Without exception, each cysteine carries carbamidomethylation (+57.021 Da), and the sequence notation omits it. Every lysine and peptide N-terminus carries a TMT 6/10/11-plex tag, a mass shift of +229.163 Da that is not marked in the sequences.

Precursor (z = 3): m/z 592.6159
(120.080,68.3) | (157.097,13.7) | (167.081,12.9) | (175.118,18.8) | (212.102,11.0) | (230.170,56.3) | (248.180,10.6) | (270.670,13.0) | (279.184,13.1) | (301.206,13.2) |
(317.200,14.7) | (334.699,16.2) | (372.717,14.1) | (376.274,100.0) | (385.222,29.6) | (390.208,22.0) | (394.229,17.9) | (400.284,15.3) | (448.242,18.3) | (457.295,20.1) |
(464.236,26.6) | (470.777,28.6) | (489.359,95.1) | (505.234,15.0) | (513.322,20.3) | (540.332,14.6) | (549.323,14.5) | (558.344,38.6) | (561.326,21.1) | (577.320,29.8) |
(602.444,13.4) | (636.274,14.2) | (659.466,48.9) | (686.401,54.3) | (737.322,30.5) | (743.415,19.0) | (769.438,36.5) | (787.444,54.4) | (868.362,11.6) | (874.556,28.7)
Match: SM(ox)IPSFMTMDQSR
Probability correct: 0.95
Modified residues: oxidation on M2; Calculated mass: 1774.8255 Da; Mass error: +0.2 ppm; Intensity explained: 31%; Bonds covered: 9 of 12; Protein: Gamma-tubulin complex component 3 (TUBGCP3, Q96CW5); Protein positions: 469-481; Species: Homo sapiens; Neutral mass: 1774.826 Da; Order not shown by the fragments: P4-F6, Q11-S12
Fragment assignments:
175.118	y1
390.208	y3
505.234	y4
636.274	y5
737.322	y6
868.362	y7
317.200	b1
464.236	b2
577.320	b3
513.322	b3-CH4SO
549.323	a3
120.080	imm. F
230.170	tag ion

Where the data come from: The sample derives from Homo sapiens. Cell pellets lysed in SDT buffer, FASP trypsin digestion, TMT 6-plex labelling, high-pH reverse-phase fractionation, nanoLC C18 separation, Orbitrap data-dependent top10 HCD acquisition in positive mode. Sample conditions: strain: SaOS-2; material: osteosarcoma cells; tmt mix: MST4 overexpression and empty vector control, three replicates each. Cleavage enzyme: trypsin. Spectra from Orbitrap Fusion, fragmentation method HCD.